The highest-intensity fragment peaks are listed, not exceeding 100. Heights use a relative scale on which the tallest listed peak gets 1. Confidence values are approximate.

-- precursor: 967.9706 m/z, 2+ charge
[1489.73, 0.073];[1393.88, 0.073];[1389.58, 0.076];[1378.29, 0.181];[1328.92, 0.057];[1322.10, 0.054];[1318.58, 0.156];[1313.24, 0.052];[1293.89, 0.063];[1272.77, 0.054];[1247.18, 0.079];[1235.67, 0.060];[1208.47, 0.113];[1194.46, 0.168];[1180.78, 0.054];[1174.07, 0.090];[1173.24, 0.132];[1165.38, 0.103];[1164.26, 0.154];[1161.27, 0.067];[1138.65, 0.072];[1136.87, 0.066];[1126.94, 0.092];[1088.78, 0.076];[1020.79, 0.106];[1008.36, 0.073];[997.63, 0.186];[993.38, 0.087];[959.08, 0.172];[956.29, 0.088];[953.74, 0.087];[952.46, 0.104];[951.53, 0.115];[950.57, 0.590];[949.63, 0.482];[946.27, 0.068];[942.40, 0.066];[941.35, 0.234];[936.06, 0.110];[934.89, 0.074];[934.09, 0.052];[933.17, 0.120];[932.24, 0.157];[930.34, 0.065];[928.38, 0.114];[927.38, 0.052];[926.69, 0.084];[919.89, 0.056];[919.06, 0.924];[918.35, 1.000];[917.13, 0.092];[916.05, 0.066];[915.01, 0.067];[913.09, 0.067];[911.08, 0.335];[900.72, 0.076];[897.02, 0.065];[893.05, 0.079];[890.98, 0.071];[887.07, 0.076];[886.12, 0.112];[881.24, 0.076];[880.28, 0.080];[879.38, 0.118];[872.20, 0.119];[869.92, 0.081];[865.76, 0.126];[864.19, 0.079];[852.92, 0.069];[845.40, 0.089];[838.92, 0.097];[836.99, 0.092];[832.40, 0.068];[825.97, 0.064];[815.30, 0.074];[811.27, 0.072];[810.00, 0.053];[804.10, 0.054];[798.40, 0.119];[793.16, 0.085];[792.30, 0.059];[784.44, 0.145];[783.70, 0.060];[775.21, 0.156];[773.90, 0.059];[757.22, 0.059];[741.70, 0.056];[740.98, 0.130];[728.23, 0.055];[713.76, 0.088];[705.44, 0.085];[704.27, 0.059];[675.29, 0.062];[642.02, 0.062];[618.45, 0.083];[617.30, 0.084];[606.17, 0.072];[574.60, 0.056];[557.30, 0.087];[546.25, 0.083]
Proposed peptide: [+42.0106]-SSATGPVVDAEYVAEIER (confidence 0.90)
Modifications: acetylation on the N-terminus
Theoretical neutral mass: 1933.9269 Da
Mass error: -0.1 ppm
Share of listed intensity explained: 10%
Cleavages seen: 6 of 17
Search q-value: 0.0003
Neutral mass: 1933.927 Da
Peak identities: 546.25 y(4), 617.30 y(5), 879.38 y(7), 880.28 y(7) 13C, 927.38 b(10), 959.08 prec-H2O^2, 1008.36 y(8), 1194.46 y(10), 1318.58 b(13), 1389.58 b(14), 1489.73 y(13)

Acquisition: Peptides were generated by digestion with trypsin. MS/MS fragmentation: CID. Fragment tolerance: 0.5 m/z.